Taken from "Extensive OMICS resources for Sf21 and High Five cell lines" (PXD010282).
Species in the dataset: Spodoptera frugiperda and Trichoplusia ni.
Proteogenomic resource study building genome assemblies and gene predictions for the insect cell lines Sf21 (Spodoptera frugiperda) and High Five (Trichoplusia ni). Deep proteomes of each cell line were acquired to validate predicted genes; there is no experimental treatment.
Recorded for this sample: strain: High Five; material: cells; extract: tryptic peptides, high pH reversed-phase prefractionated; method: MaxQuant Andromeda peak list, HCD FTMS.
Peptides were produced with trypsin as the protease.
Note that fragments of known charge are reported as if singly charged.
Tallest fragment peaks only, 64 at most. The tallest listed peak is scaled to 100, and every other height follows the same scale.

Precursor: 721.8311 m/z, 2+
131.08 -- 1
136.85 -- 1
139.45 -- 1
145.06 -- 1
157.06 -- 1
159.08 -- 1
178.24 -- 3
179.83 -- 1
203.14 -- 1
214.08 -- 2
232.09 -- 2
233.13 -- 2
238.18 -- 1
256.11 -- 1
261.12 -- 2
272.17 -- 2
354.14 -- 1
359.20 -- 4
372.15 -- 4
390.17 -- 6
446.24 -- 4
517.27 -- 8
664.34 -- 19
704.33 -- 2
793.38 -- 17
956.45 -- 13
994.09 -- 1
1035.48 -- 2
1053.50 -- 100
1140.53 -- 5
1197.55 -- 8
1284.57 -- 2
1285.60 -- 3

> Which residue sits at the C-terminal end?
Arginine (R)

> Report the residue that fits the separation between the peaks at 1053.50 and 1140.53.
The interval measures 87.03 and matches serine (S), residue mass 87.03.

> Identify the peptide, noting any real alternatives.
ASSGSPYEFASSPR (confidence 0.99)

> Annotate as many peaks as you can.
a2	131.08
internal SG	145.06
b2	159.08
internal SSG-H2O	214.08
internal SSG	232.09
internal PY-CO	233.13
internal PY	261.12
y2	272.17
y3	359.20
b5-H2O	372.15
b5	390.17
y4	446.24
y5	517.27
y6	664.34
y7	793.38
y8	956.45
y9-H2O	1035.48
y9	1053.50
y10	1140.53
y11	1197.55
y12	1284.57

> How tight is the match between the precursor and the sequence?
The computed m/z is 721.8310; the error is therefore +0.2 ppm.